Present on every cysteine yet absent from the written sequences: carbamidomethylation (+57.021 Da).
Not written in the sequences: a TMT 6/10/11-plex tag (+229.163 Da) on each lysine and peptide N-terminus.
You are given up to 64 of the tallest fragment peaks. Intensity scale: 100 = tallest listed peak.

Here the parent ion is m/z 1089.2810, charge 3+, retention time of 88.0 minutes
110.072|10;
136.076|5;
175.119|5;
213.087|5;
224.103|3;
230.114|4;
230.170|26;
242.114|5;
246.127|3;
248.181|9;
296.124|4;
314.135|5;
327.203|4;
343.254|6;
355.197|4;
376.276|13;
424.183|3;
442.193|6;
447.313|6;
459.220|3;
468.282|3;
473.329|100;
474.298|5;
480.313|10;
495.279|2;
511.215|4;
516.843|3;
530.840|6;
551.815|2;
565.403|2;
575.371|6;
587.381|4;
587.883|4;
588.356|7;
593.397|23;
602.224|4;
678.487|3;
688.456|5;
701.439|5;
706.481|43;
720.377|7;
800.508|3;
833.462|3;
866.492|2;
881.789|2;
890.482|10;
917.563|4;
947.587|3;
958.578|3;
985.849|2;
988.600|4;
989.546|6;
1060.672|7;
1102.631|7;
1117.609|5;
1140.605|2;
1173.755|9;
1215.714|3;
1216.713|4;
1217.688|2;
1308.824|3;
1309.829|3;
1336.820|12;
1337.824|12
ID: LHLIPSGILYPDTQCIIGSGTVIDPK
Chance of being right: 0.99
Modifications: only the fixed ones
Molecular formula: C143[13C]8H247N33[15N]2O42S
Intensity explained: 78%
Cleavages seen: 16 of 25
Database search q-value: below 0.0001
Peak labels:
376.276  y1
473.329  y2
588.356  y3
701.439  y4
800.508  y5
958.578  y7
1102.631  y9
551.815  y9 2+
1215.714  y10
343.254  b1
480.313  b2
593.397  b3
706.481  b4
947.587  b7
474.298  b7 2+
1060.672  b8
530.840  b8 2+
1173.755  b9
587.381  b9 2+
1336.820  b10
565.403  a3
678.487  a4
1308.824  a10
213.087  PD internal
224.103  PSG-H2O internal
230.114  TQ internal
242.114  PSG internal
296.124  PDT-H2O internal
314.135  PDT internal
355.197  IPSG internal
442.193  PDTQ internal
468.282  PSGIL internal
602.224  PDTQC internal
110.072  imm(H)
136.076  imm(Y)
230.170  tag ion
587.883  b9 2+ M+1
1309.829  a10 M+1
1337.824  b10 M+1
Likely also present: FVEDLGVQVIGGCCGTKPEHIAQLAEVATQLQAK [z=4] - y2 447.313, y3 575.371, y4 688.456, b4 720.377, b5 833.462, b6 890.482, y6 917.563, y7 988.600, b7 989.546, b8 1117.609, y9 1216.713

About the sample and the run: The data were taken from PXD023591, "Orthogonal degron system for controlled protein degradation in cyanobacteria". The sample under study is from Synechococcus elongatus PCC 7942 = FACHB-805. Sample details: strain: PCC 7942; method: TMT labelling, nanoLC-MS/MS Q Exactive HF-X, HCD DDA; mixed conditions: uninduced, 2 h induced, 4 h induced degron system (3 replicates each). The enzyme used for digestion was trypsin.